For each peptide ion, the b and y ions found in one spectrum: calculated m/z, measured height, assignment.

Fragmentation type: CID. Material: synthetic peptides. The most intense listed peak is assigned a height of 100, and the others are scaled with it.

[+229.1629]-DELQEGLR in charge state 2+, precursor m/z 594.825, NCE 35
pk 175.119 8 <y1>
pk 288.203 1 <y2>
pk 345.224 78 <y3>
pk 422.730 1 <y7^2>
pk 474.267 37 <y4>
pk 587.324 21 <b3>
pk 602.326 4 <y5>
pk 715.410 61 <y6>
pk 844.452 100 <y7>
pk 901.446 33 <b6>
pk 1014.531 26 <b7>

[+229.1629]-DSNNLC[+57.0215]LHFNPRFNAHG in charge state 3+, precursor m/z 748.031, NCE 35
pk 213.098 3 <y2>
pk 273.127 4 <y5^2>
pk 284.135 3 <y3>
pk 345.197 19 <b1>
pk 398.178 3 <y4>
pk 399.704 3 <y7^2>
pk 432.229 1 <b2>
pk 456.725 3 <y8^2>
pk 530.260 6 <y9^2>
pk 545.247 6 <y5>
pk 546.272 9 <b3>
pk 592.290 69 <b8^2>
pk 598.789 17 <y10^2>
pk 655.331 14 <y11^2>
pk 660.315 33 <b4>
pk 665.824 24 <b9^2>
pk 701.348 13 <y6>
pk 722.846 100 <b10^2>
pk 735.346 10 <y12^2>
pk 771.372 6 <b11^2>
pk 773.399 23 <b5>
pk 791.888 4 <y13^2>
pk 798.401 42 <y7>
pk 848.910 6 <y14^2>
pk 905.931 6 <y15^2>
pk 912.443 44 <y8>
pk 922.957 5 <b13^2>
pk 933.430 37 <b6>
pk 949.447 12 <y16^2>
pk 979.978 36 <b14^2>
pk 1015.497 86 <b15^2>
pk 1046.514 54 <b7>
pk 1059.512 51 <y9>
pk 1183.573 4 <b8>
pk 1196.571 19 <y10>
pk 1309.655 4 <y11>
pk 1330.641 1 <b9>
pk 1444.684 3 <b10>
pk 1469.686 3 <y12>

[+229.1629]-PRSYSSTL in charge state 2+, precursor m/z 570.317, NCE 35
pk 233.150 15 <y2>
pk 367.213 41 <b4^2>
pk 410.729 15 <b5^2>
pk 454.245 26 <b6^2>
pk 483.324 81 <b2>
pk 504.769 100 <b7^2>
pk 733.419 7 <b4>
pk 820.451 11 <b5>
pk 907.484 22 <b6>
pk 1008.531 15 <b7>

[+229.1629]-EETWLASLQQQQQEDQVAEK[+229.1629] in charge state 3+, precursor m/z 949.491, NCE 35
pk 376.276 57 <y1>
pk 505.318 43 <y2>
pk 576.355 100 <y3>
pk 675.424 29 <y4>
pk 716.367 29 <y10^2>
pk 775.382 29 <b4>
pk 780.397 43 <y11^2>
pk 803.482 14 <y5>
pk 844.426 29 <y12^2>
pk 888.466 57 <b5>
pk 900.968 71 <y13^2>
pk 918.509 86 <y6>
pk 959.504 57 <b6>
pk 1046.536 29 <b7>
pk 1047.552 43 <y7>
pk 1159.620 43 <b8>
pk 1175.611 14 <y8>
pk 1287.678 29 <b9>
pk 1415.737 14 <b10>
pk 1543.795 14 <b11>

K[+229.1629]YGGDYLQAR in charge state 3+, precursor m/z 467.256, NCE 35
pk 175.119 18 <y1>
pk 187.611 1 <y3^2>
pk 244.153 4 <y4^2>
pk 246.156 15 <y2>
pk 261.168 3 <b2^2>
pk 289.679 6 <b3^2>
pk 318.189 6 <b4^2>
pk 325.685 20 <y5^2>
pk 374.215 57 <y3>
pk 375.703 36 <b5^2>
pk 383.198 13 <y6^2>
pk 411.709 13 <y7^2>
pk 440.220 40 <y8^2>
pk 457.234 100 <b6^2>
pk 487.299 58 <y4>
pk 513.776 86 <b7^2>
pk 521.328 26 <b2>
pk 578.350 34 <b3>
pk 613.324 28 <b9^2>
pk 635.371 7 <b4>
pk 650.362 16 <y5>
pk 750.398 6 <b5>
pk 765.389 3 <y6>
pk 822.410 2 <y7>
pk 879.432 3 <y8>

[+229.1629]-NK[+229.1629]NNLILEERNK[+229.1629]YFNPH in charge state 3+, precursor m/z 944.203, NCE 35
pk 465.282 2 <b4^2>
pk 521.824 4 <b5^2>
pk 578.366 4 <b6^2>
pk 634.908 3 <b7^2>
pk 652.857 7 <y8^2>
pk 677.304 1 <y5>
pk 699.429 3 <b8^2>
pk 701.471 2 <b2>
pk 717.378 15 <y9^2>
pk 763.951 3 <b9^2>
pk 781.899 1 <y10^2>
pk 815.514 3 <b3>
pk 838.441 1 <y11^2>
pk 842.001 5 <b10^2>
pk 894.983 2 <y12^2>
pk 899.023 100 <b11^2>
pk 929.557 6 <b4>
pk 1034.562 1 <y6>
pk 1042.641 2 <b5>
pk 1065.568 2 <y15^2>
pk 1077.652 4 <b12^2>
pk 1148.605 2 <y7>
pk 1155.725 4 <b6>
pk 1159.183 3 <b13^2>
pk 1232.718 11 <b14^2>
pk 1244.197 1 <y16^2>
pk 1268.809 8 <b7>
pk 1289.739 41 <b15^2>
pk 1338.266 32 <b16^2>
pk 1397.852 9 <b8>
pk 1526.894 4 <b9>

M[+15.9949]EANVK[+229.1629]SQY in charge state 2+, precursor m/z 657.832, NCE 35
pk 277.085 16 <b2>
pk 310.140 6 <y2>
pk 348.122 22 <b3>
pk 377.718 2 <y4^2>
pk 397.172 24 <y3>
pk 427.253 6 <y5^2>
pk 459.749 17 <b6^2>
pk 462.165 17 <b4>
pk 484.274 2 <y6^2>
pk 503.265 13 <b7^2>
pk 519.793 5 <y7^2>
pk 561.234 40 <b5>
pk 567.295 100 <b8^2>
pk 584.314 9 <y8^2>
pk 754.430 82 <y4>
pk 853.498 21 <y5>
pk 918.492 46 <b6>
pk 967.541 41 <y6>
pk 1005.524 19 <b7>
pk 1038.578 26 <y7>
pk 1167.621 2 <y8>

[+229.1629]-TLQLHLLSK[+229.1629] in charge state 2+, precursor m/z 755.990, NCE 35
pk 331.218 15 <b1>
pk 376.276 32 <y1>
pk 411.755 2 <b5^2>
pk 413.771 3 <y5^2>
pk 444.302 19 <b2>
pk 463.308 59 <y2>
pk 524.839 2 <b7^2>
pk 534.342 4 <y7^2>
pk 568.355 1 <b8^2>
pk 572.361 68 <b3>
pk 576.392 70 <y3>
pk 590.884 6 <y8^2>
pk 685.445 65 <b4>
pk 689.476 66 <y4>
pk 822.503 59 <b5>
pk 826.535 100 <y5>
pk 935.588 46 <b6>
pk 939.619 38 <y6>
pk 1048.672 38 <b7>
pk 1067.677 20 <y7>
pk 1135.704 7 <b8>
pk 1180.761 16 <y8>

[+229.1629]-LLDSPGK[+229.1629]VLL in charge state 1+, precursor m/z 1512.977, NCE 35
pk 456.338 2 <b2>
pk 571.365 29 <b3>
pk 658.397 8 <b4>
pk 701.512 3 <y4>
pk 755.450 1 <b5>
pk 758.534 5 <y5>
pk 812.472 2 <b6>
pk 855.586 33 <y6>
pk 942.619 100 <y7>
pk 1057.646 10 <y8>
pk 1169.729 67 <b7>
pk 1170.729 19 <y9>
pk 1268.798 81 <b8>
pk 1381.882 73 <b9>

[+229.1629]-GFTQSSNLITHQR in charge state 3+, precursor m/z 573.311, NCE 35
pk 175.119 5 <y1>
pk 220.622 5 <y3^2>
pk 271.146 8 <y4^2>
pk 287.192 6 <b1>
pk 303.178 14 <y2>
pk 327.688 5 <y5^2>
pk 384.230 8 <y6^2>
pk 434.260 16 <b2>
pk 440.236 19 <y3>
pk 441.251 24 <y7^2>
pk 484.767 10 <y8^2>
pk 528.283 19 <y9^2>
pk 535.308 29 <b3>
pk 541.284 100 <y4>
pk 592.313 5 <y10^2>
pk 642.836 6 <y11^2>
pk 654.368 90 <y5>
pk 663.366 29 <b4>
pk 708.378 11 <b11^2>
pk 716.371 6 <y12^2>
pk 750.398 19 <b5>
pk 767.452 19 <y6>
pk 772.407 24 <b12^2>
pk 837.430 11 <b6>
pk 881.495 10 <y7>
pk 951.473 24 <b7>
pk 968.527 3 <y8>
pk 1055.559 3 <y9>
pk 1064.557 13 <b8>
pk 1177.641 3 <b9>

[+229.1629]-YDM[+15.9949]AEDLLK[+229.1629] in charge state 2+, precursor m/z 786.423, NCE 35
pk 376.276 31 <y1>
pk 393.234 11 <b1>
pk 489.360 13 <y2>
pk 508.260 75 <b2>
pk 602.444 100 <y3>
pk 655.296 6 <b3>
pk 717.471 16 <y4>
pk 726.333 5 <b4>
pk 846.513 7 <y5>
pk 855.376 10 <b5>
pk 917.551 8 <y6>
pk 970.403 58 <b6>
pk 1064.586 34 <y7>
pk 1083.487 9 <b7>
pk 1179.613 9 <y8>
pk 1196.571 17 <b8>

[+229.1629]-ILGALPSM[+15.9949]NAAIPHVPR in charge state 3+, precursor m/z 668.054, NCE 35
pk 254.653 3 <y4^2>
pk 272.172 12 <y2>
pk 303.180 15 <y5^2>
pk 343.254 3 <b1>
pk 371.240 4 <y3>
pk 395.240 1 <y7^2>
pk 430.759 2 <y8^2>
pk 456.338 4 <b2>
pk 487.780 2 <y9^2>
pk 508.299 4 <y4>
pk 513.360 2 <b3>
pk 561.298 3 <y10^2>
pk 584.397 16 <b4>
pk 604.814 5 <y11^2>
pk 605.352 100 <y5>
pk 653.340 37 <y12^2>
pk 697.481 94 <b5>
pk 709.882 2 <y13^2>
pk 718.436 12 <y6>
pk 773.912 2 <y15^2>
pk 789.473 30 <y7>
pk 816.461 13 <b14^2>
pk 830.454 2 <y16^2>
pk 860.510 5 <y8>
pk 865.995 44 <b15^2>
pk 881.566 3 <b7>
pk 914.521 3 <b16^2>
pk 974.553 9 <y9>
pk 1028.601 3 <b8>
pk 1121.588 1 <y10>
pk 1142.644 1 <b9>
pk 1213.681 1 <b10>
pk 1284.718 3 <b11>
pk 1397.802 8 <b12>